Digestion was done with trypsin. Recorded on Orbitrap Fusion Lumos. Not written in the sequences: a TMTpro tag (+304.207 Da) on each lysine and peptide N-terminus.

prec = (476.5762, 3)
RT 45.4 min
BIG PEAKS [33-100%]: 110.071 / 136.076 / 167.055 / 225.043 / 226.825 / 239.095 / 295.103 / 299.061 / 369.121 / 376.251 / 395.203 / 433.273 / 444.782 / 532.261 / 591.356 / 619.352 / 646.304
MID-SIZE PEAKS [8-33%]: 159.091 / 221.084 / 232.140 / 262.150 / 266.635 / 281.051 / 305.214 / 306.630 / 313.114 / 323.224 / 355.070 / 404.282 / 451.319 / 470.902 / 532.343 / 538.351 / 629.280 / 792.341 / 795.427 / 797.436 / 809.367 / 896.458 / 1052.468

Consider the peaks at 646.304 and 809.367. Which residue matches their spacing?
Measured gap 163.063 versus residue mass 163.063: a match to tyrosine (Y).

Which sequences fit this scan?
{"AGWYNHYGR": "99%"}

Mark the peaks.
- y2, 232.140
- y3, 395.203
- y4, 532.261
- y4^2, 266.635
- y5, 646.304
- y6, 809.367
- y8, 1052.468
- b1, 376.251
- b2, 433.273
- b3, 619.352
- b5, 896.458
- y5-17, 629.280
- y6-17, 792.341
- a3, 591.356
- p-17^3, 470.902
- imm H, 110.071
- imm Y, 136.076
- imm W, 159.091
- tag ion, 305.214

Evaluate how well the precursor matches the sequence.
Calculated m/z 476.5762 implies an error of +0.1 ppm.

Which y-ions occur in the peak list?
y2, y3, y4, y5, y6 and y8.

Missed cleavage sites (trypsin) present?
Zero.

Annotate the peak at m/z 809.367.
The m/z 809.367 peak is y6, meaning the last 6 residues (YNHYGR), charge 1+.